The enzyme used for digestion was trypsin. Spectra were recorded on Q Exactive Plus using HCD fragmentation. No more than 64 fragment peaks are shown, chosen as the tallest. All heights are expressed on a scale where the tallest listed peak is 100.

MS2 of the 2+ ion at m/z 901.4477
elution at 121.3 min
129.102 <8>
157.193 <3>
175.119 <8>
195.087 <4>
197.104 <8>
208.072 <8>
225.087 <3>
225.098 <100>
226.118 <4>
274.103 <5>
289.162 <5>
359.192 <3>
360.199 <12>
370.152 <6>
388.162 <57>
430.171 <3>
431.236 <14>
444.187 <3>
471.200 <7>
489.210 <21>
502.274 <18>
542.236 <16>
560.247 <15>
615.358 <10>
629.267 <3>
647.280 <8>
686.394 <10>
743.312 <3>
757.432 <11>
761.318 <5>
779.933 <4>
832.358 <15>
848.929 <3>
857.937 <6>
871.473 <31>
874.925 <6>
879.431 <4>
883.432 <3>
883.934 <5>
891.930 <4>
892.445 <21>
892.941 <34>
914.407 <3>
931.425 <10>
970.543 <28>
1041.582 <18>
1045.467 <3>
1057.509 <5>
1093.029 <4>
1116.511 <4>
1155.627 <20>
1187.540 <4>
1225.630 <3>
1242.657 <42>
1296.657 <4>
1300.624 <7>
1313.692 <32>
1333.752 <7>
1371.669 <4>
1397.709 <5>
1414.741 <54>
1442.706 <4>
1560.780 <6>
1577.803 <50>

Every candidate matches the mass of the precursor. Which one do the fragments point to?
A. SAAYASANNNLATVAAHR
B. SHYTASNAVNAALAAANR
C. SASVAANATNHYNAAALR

B: SHYTASNAVNAALAAANR. Matches (b and y ions) = 2 for A, 31 for B and 4 for C.

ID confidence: confident
Assigned peaks: 225.098 is b2; 388.162 is b3; 1414.741 is y15; 1577.803 is y16; 1242.657 is y13; 892.941 is parent-17^2; 1313.692 is y14; 871.473 is y9; 970.543 is y10; 489.210 is b4; 892.445 is parent-18^2; 1155.627 is y12; 502.274 is y5; 1041.582 is y11; 542.236 is b5-18; 832.358 is b8; 560.247 is b5; 431.236 is y4; 360.199 is y3; 757.432 is y8; 615.358 is y6; 686.394 is y7; 931.425 is b9; 175.119 is y1; 197.104 is a2; 647.280 is b6; 471.200 is b4-18; 1300.624 is b13; 857.937 is y17^2; 370.152 is b3-18; 1560.780 is y16-17; 761.318 is b7; 289.162 is y2; 1397.709 is y15-17; 1371.669 is b14; 1116.511 is b11; 1442.706 is b15; 1187.540 is b12; 1296.657 is y14-17; 743.312 is b7-18; 1045.467 is b10; 629.267 is b6-18; 1225.630 is y13-17; 914.407 is b9-17; 848.929 is y17-18^2